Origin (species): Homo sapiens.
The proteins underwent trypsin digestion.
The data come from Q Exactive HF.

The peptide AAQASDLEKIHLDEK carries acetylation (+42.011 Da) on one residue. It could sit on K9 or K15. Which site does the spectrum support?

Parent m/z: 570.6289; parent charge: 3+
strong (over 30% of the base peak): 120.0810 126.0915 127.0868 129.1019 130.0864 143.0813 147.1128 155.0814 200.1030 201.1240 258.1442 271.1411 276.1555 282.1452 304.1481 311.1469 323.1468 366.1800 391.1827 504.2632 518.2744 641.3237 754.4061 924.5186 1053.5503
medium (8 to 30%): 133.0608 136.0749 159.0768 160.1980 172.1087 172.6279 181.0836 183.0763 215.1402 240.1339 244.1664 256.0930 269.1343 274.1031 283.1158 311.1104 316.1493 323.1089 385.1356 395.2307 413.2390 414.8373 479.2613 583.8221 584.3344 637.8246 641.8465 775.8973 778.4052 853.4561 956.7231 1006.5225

Answer: K9 (AAQASDLEK(ac)IHLDEK). The ion evidence from y2 at 276.1555, y4 at 504.2632 and y5 at 641.3237 matches a modified K9 and not a modification on K15.

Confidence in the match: 0.99
Assigned peaks:
y1	147.11
y2	276.16
y3	391.18
y4	504.26
y5	641.32
y6	754.41
y7	924.52
y8	1053.55
y9^2	583.82
b2	143.08
b3	271.14
y1-H2O	129.10
y1-NH3	130.09
y2-H2O	258.14
y8-H2O^2	518.27
y13-NH3^2	775.90
internal AS	159.08
internal AQ-CO	172.11
internal AQ	200.10
internal ASD-H2O	256.09
internal ASD	274.10
internal SDL	316.15
internal LEK(ac)-H2O	395.23
internal LEK(ac)	413.24
internal IHLD	479.26
imm K(ac)-NH3	126.09